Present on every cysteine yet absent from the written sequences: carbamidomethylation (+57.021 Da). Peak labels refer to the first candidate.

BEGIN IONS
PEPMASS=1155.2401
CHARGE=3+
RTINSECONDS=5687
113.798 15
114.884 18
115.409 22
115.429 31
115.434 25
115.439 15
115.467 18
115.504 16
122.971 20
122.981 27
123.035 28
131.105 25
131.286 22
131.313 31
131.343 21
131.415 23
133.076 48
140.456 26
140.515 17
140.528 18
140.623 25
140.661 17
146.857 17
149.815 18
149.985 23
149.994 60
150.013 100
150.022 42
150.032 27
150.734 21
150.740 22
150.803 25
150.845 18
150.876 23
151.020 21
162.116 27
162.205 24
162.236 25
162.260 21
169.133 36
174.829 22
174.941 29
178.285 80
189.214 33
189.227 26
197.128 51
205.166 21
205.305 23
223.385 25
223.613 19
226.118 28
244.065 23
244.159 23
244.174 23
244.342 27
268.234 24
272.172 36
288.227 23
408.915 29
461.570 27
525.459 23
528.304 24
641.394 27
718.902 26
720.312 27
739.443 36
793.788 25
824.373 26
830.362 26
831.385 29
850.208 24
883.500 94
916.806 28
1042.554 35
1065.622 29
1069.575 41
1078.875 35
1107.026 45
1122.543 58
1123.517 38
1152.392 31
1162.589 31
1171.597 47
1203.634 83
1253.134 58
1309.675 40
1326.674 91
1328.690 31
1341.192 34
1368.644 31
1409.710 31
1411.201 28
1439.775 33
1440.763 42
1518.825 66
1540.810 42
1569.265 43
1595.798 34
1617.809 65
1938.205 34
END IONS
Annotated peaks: [(272.17, "y(2) +PR"), (739.44, "y(6)"), (883.50, "y(8) +GS"), (1069.58, "y(9) +W"), (1326.67, "y(11) +EQ"), (1439.78, "y(12) +I"), (1540.81, "y(13) +T"), (1171.60, "y(21)++"), (1253.13, "y(22)++ +Y"), (1309.68, "y(23)++ +L"), (1409.71, "y(25)++ +AE"), (197.13, "b(2) +VP"), (1122.54, "b(10)"), (1162.59, "y(21)-H2O++"), (169.13, "a(2)")]
Ranking:
1) VPMNGFAELYGSN[Deamidated]GPQLFTIEQWGSPEKLPR [50%]
2) VPMNGFAELYGSNGPQ[Deamidated]LFTIEQWGSPEKLPR [35%]
The peaks do not settle the modification site.
Protein's organism: Homo sapiens

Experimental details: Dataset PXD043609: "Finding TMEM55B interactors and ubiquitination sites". Source organism: Homo sapiens. The study asks how the lysosomal protein TMEM55B coordinates cellular responses to oxidative stress. GFP-tagged TMEM55B (wild type or the PPXY-motif mutant P66A) was immunoprecipitated from U2OS cells treated with or without sodium arsenite, and the interactors and ubiquitination sites of TMEM55B were identified by mass spectrometry. Recorded for this sample: strain: U2OS; material: cells; genotype: overexpression of TMEM55B-GFP; extract: GFP immunoprecipitation, gel bands. Digestion: trypsin. Fragmentation was carried out by HCD, with Orbitrap Fusion Lumos as the instrument.